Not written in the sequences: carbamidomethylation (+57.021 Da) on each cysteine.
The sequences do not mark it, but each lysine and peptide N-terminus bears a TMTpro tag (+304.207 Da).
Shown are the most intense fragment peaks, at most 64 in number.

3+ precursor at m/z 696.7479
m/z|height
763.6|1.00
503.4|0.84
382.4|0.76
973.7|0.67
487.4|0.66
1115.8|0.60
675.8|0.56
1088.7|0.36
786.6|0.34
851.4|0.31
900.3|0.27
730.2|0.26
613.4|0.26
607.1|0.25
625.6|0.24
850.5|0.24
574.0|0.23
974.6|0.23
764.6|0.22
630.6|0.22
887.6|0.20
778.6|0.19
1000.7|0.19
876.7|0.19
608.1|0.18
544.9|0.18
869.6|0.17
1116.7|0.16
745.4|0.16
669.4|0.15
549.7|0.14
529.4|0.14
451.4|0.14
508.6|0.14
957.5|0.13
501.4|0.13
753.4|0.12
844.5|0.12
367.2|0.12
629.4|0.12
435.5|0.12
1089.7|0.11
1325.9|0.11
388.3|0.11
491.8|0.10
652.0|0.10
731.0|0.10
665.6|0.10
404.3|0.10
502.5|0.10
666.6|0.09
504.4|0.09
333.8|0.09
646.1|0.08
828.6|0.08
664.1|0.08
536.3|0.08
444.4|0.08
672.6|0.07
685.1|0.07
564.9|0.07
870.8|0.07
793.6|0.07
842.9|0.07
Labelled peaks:
* 529.4 = y4+
* 333.8 = y5++ +H
* 763.6 = y6+ +P
* 382.4 = y6++
* 876.7 = y7+ +I
* 973.7 = y8+ +P
* 487.4 = y8++
* 1088.7 = y9+ +D
* 544.9 = y9++
* 652.0 = y11++ +TI
* 793.6 = y14++ +PGE
* 404.3 = b1+ +V
* 503.4 = b2+ +V
* 786.6 = b5+ +PGE
* 887.6 = b6+ +T
* 444.4 = b6++
* 1000.7 = b7+ +I
* 1115.8 = b8+ +D
* 607.1 = b9++ +P
* 1325.9 = b10+ +I
* 844.5 = b13++ +PHQ
* 869.6 = b6-H2O+
* 504.4 = b2+ isotope
* 764.6 = y6+ isotope
* 870.8 = b6-H2O+ isotope
* 974.6 = y8+ isotope
* 1089.7 = y9+ isotope
* 1116.7 = b8+ isotope
Best hit: VVPGETIDPIPHQLLR (secure)
Formula: C89[13C]7H159N23[15N]2O26 | Calculated monoisotopic mass: 2087.2064 Da | Precursor error: +7.4 ppm | Explained intensity: 59% | Protein match: DNA helicase MCM8 (MCM8, Q9UJA3) | Taxon: Homo sapiens | Residues the ladder does not order: P3-E5, L14-R16

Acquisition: Sample from Homo sapiens. Sample conditions: strain: Ramos; material: cells. Proteins were subjected to digestion with trypsin. Ions fragmented via CID. Fragment tolerance: 0.5 m/z.